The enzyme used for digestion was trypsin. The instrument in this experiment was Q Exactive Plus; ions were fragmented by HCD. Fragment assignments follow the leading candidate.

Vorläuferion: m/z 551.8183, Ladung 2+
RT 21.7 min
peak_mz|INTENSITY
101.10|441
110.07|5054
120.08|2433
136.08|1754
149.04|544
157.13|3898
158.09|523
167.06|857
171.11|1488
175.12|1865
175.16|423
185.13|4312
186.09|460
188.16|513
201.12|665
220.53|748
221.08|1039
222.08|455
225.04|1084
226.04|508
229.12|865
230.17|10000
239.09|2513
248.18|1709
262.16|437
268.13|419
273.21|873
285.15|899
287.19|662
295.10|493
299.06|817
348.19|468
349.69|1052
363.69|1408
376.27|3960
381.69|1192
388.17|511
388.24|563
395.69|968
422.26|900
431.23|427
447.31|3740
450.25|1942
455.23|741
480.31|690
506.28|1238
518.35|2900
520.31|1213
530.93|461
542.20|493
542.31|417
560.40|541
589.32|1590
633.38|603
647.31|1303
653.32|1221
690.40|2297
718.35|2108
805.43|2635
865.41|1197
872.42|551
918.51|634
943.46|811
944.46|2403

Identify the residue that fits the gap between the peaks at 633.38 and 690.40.
Between the peaks lies a gap of 57.02, matching glycine (G), for which the residue mass is 57.02.

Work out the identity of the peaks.
376.27 [y1] | 447.31 [y2] | 518.35 [y3] | 633.38 [y4] | 690.40 [y5] | 805.43 [y6] | 918.51 [y7] | 185.13 [b2] | 157.13 [a2] | 230.17 [cleaved tag]

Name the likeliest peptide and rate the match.
- ALLDGDAAK[+229.1629] 99%

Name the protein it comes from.
Formate dehydrogenase accessory protein FdhE (fdhE, A0A6P1ZDB5), residues 124 to 132.